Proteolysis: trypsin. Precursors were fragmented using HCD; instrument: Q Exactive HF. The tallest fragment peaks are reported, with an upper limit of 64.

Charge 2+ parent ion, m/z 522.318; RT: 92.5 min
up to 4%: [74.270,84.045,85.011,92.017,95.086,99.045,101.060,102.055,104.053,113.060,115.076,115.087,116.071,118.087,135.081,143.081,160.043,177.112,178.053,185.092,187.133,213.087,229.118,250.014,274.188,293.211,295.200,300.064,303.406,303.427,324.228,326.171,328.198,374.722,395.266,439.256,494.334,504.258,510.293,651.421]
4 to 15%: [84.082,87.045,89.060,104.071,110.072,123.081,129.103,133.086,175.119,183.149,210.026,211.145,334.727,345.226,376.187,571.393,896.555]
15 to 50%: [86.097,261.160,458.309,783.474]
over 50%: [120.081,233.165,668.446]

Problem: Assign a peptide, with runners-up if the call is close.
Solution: FLDPILAVR 99%

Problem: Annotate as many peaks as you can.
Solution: y6 668.446, F immonium 120.081, a2 233.165, L/I immonium 86.097, y7 783.474, y4 458.309, b2 261.160, y6^2+ 334.727, y1 175.119, int PI-CO 183.149, b3 376.187, y3 345.226, y5 571.393, int PI 211.145, y8 896.555, int LDP 326.171, int LD 229.118, int PILA 395.266, int DP-CO 185.092, y6-NH3 651.421, int PIL 324.228, int DP 213.087, y2 274.188, y3-NH3 328.198, int LDPI 439.256, int PILAV 494.334

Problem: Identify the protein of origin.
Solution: Chromosome partitioning protein ParB (NITINOP_1439, A0A0S4KTE9), residues 106 to 114.